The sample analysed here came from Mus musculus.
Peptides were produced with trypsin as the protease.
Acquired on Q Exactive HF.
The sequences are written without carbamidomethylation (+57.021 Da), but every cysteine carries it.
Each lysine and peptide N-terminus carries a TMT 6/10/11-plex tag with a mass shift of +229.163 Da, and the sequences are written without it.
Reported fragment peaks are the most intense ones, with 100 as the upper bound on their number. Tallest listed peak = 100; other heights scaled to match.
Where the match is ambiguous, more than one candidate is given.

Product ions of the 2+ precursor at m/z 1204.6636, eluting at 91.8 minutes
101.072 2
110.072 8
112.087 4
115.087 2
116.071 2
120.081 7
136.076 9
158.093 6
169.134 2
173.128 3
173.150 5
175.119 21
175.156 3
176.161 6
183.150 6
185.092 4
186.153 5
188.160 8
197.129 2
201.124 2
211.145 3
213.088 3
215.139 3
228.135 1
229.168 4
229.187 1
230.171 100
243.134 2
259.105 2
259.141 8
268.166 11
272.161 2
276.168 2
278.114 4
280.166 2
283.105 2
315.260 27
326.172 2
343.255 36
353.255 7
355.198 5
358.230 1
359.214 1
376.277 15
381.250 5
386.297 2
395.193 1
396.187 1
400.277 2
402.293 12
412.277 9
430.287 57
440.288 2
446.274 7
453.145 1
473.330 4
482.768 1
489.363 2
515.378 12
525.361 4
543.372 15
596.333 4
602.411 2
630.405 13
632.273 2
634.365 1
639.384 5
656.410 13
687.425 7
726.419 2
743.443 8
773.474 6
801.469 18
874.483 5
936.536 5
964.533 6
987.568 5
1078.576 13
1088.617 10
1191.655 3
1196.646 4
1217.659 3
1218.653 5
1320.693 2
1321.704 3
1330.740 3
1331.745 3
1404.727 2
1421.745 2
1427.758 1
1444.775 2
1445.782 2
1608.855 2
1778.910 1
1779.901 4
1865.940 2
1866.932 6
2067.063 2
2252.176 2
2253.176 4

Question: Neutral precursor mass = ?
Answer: By the relation M = (m/z − 1.00728) × 2, M is 2407.313 Da.

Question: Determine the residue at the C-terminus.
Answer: R = arginine.

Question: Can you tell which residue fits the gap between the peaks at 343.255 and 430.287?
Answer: The gap comes to 87.032. The residue that fits is serine (S), residue mass 87.032.

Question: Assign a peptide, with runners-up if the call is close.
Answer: LSISGNYNLETLMSPLGITR
Match probability: 99%

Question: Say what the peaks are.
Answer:
cleaved tag 230.17
b2 430.29
b1 343.26
a1 315.26
y1 175.12
b6 801.47
b3 543.37
b8 1078.58
b4 630.41
y6 656.41
a2 402.29
a3 515.38
internal PLG 268.17
y10 1088.62
b2-H2O 412.28
immonium Y 136.08
y7 743.44
y2-NH3 259.14
b5 687.43
y4 446.27
b7 964.53
internal PL-CO 183.15
y1-NH3 158.09
a6 773.47
internal SPLG 355.20
internal PLGI 381.25
y9 987.57
a7 936.54
y6-NH3 639.38
y8 874.48
b3-H2O 525.36
internal SP 185.09
internal NY 278.11
immonium R-NH3 112.09
y12 M+1 1331.75
internal TL 215.14
y11 1217.66
internal SI-CO 173.13
internal PL 211.15
y12 1330.74
b9 1191.66
internal TL-H2O 197.13
y7-NH3 726.42
internal SGN 259.11
y17 1865.94
b10 1320.69
a4 602.41
y2 276.17
y13 M+1 1445.78
internal SI 201.12
b11 1421.75
b11-NH3 1404.73
y13 1444.78
internal LE 243.13
internal GIT 272.16
internal NL 228.14
y13-NH3 1427.76
y16 1778.91

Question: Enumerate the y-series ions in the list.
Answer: y1, y2, y4, y6, y7, y8, y9, y10, y11, y12, y13, y16 and y17.

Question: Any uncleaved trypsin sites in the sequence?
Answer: There are none.